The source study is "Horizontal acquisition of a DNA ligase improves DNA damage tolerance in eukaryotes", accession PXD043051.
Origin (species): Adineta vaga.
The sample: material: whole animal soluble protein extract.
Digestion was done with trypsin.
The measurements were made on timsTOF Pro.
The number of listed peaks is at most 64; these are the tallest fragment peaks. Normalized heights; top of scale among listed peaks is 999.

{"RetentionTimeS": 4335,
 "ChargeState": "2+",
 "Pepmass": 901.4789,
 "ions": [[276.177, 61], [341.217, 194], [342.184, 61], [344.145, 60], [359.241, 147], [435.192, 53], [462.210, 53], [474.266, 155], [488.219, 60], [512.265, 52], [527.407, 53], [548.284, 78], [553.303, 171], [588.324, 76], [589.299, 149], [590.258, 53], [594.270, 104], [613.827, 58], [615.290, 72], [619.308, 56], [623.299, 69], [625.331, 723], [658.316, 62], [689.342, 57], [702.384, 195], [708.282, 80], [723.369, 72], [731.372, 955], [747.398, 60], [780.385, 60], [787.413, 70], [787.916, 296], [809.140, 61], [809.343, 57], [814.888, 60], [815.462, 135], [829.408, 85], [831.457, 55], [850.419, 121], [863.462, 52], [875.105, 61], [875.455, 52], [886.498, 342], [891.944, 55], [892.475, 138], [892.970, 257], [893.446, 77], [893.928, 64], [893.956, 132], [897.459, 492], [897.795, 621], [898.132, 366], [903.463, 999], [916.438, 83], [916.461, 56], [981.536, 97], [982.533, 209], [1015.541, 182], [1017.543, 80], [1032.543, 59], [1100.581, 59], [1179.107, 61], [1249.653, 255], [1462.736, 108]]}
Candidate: LNLPDPHEALIDDLAR
Conf.: secure, 99%
PTMs: none
Calculated monoisotopic mass: 1800.9370 Da
Mass error: +3.5 ppm
Intensity explained: 46%
Cleavages seen: 10 of 15
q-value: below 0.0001
Measured neutral mass: 1800.943 Da
Residues whose order the peaks leave open: L1-N2, P4-D5, P6-H7, L14-R16
Explained peaks: 341.22: b3, 344.15: int IDD, 359.24: y3, 474.27: y4, 548.28: int PHEAL, 553.30: b5, 589.30: y5, 625.33: y11^2, 702.38: y6, 731.37: y13^2, 787.41: b7, 787.92: y14^2, 815.46: y7, 886.50: y8, 892.48: parent-H2O^2, 892.97: parent-NH3^2, 916.46: b8, 1015.54: y9, 1100.58: b10, 1249.65: y11